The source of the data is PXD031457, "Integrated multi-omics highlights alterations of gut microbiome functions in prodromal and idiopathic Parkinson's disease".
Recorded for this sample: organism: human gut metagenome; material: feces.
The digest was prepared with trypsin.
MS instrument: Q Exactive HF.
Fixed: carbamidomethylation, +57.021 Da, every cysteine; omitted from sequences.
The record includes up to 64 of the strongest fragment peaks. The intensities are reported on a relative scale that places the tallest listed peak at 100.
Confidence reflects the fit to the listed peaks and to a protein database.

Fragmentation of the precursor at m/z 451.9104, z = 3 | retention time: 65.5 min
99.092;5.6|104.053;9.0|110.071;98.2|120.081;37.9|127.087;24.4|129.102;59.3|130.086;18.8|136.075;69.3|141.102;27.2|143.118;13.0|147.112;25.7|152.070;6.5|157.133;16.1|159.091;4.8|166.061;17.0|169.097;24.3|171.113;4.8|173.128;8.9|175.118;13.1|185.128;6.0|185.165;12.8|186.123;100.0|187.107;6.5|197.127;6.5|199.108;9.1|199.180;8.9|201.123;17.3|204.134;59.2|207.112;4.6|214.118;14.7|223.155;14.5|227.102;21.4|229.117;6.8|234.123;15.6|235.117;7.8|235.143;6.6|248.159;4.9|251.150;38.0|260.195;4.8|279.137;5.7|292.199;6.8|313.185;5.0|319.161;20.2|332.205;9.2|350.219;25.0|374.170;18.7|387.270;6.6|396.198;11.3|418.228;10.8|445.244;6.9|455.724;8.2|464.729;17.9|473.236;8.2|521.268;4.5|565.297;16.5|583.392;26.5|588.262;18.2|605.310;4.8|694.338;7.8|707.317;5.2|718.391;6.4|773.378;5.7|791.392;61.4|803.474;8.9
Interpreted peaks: y1 147.112, y2 204.134, y3 319.161, y4 418.228, y5 565.297, y6 694.338, y7 791.392, y7^2 396.198, y8^2 464.729, y9^2 521.268, b2 214.118, b3 313.185, y1-18 129.102, y1-17 130.086, y2-17 187.107, y7-18 773.378, y8-18^2 455.724, a2 186.123, PE-28 internal 199.108, LH-28 internal 223.155, PE internal 227.102, HP internal 235.117, LH internal 251.150, VLH internal 350.219, PEF internal 374.170, PEFV internal 473.236, PEFVD internal 588.262, H immonium 110.071, F immonium 120.081
Leading candidate: NVVLHPEFVDGK (confidence 0.99)
Theoretical neutral mass: 1352.7089 Da
Precursor error: +0.4 ppm
Intensity explained: 64%
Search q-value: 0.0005
Residues whose order the peaks leave open: N1-V2